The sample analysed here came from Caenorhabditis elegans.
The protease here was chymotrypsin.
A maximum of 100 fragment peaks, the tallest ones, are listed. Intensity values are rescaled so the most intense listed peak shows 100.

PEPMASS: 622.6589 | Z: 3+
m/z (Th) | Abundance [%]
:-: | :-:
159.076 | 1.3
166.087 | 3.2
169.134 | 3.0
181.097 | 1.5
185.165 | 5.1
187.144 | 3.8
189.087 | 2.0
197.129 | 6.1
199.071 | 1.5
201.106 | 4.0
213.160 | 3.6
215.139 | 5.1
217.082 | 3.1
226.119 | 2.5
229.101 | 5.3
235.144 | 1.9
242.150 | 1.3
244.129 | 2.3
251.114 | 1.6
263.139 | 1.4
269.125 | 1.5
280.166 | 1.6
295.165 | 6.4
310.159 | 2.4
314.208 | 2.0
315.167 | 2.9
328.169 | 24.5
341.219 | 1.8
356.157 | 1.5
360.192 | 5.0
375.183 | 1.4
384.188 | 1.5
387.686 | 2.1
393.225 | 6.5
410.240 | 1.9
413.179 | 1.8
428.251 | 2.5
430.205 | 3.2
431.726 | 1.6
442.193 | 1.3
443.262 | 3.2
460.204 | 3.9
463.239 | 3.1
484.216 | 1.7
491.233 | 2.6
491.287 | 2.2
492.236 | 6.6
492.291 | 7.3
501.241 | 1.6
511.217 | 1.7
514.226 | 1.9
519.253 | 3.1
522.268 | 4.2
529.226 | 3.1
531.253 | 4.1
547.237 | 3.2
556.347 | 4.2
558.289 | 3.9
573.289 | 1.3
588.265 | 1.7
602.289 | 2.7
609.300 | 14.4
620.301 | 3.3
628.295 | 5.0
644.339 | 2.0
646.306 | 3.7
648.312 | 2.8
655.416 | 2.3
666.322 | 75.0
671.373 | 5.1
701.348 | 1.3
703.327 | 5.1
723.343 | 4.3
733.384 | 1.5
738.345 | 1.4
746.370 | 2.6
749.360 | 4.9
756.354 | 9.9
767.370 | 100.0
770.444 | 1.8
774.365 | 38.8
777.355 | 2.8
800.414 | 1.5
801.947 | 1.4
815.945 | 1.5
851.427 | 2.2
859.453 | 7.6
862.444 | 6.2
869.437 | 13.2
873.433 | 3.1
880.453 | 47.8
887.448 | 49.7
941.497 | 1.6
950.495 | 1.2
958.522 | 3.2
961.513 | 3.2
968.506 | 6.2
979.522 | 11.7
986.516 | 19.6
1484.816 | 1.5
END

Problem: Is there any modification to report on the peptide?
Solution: Negative.

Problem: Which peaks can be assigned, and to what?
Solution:
| m/z | ion |
|---|---|
| 166.087 | y1+ |
| 393.225 | y3+ |
| 522.268 | y4+ |
| 609.300 | y5+ |
| 666.322 | y6+ |
| 767.370 | y7+ |
| 384.188 | y7++ |
| 880.453 | y8+ |
| 979.522 | y9+ |
| 217.082 | b2+ |
| 460.204 | b4+ |
| 547.237 | b5+ |
| 646.306 | b6+ |
| 703.327 | b7+ |
| 774.365 | b8+ |
| 387.686 | b8++ |
| 887.448 | b9+ |
| 986.516 | b10+ |
| 648.312 | y6-H2O+ |
| 749.360 | y7-H2O+ |
| 375.183 | y7-H2O++ |
| 862.444 | y8-H2O+ |
| 431.726 | y8-H2O++ |
| 961.513 | y9-H2O+ |
| 199.071 | b2-H2O+ |
| 442.193 | b4-H2O+ |
| 529.226 | b5-H2O+ |
| 628.295 | b6-H2O+ |
| 756.354 | b8-H2O+ |
| 869.437 | b9-H2O+ |
| 968.506 | b10-H2O+ |
| 189.087 | a2+ |
| 746.370 | a8+ |
| 859.453 | a9+ |
| 958.522 | a10+ |
| 159.076 | int(TG) |
| 185.165 | int(IV-CO) |
| 187.144 | int(IT-CO) |
| 197.129 | int(IT-H2O) |
| 213.160 | int(IV) |
| 215.139 | int(IT) |
| 242.150 | int(GAI) |
| 244.129 | int(DK) |
| 314.208 | int(VIT) |
| 315.167 | int(SVGA) |
| 341.219 | int(VGAI) |
| 430.205 | int(GSER) |

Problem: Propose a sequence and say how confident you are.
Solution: DTDKSVGAIVITGSERAF (prob. 0.99)

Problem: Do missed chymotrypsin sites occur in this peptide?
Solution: Zero.

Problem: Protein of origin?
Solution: Probable enoyl-CoA hydratase, mitochondrial (ech-6, P34559), residues 75 to 92.